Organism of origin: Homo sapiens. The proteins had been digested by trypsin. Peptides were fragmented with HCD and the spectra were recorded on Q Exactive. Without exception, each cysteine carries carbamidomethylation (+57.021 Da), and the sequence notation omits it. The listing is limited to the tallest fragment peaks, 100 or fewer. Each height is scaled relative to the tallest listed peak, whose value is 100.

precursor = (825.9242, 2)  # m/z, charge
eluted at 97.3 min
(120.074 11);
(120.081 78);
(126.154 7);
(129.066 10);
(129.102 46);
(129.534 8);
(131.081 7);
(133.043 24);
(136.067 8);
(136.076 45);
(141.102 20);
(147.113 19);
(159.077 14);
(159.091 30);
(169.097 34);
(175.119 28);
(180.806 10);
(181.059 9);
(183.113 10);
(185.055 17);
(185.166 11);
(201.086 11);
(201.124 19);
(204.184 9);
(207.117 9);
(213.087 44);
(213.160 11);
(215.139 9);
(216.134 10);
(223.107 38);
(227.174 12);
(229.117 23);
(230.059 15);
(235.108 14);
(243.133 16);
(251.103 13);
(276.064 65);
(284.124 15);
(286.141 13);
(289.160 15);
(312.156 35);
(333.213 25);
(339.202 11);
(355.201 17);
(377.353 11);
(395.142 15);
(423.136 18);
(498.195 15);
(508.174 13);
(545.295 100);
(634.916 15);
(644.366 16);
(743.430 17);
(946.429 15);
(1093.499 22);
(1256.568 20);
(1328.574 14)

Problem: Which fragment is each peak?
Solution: Imm-F (120.081), y1-18 (129.102), a1 (133.043), y1 (147.113), y2-18 (216.134), b2 (276.064), internal VPD (312.156), y3 (333.213), a3 (395.142), b3 (423.136), y5 (545.295), y6 (644.366), y7 (743.430)

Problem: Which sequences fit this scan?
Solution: CDFTGTLIVVPDVSK
Match confidence: very high
Runners-up: -

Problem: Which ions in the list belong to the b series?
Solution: b2 and b3.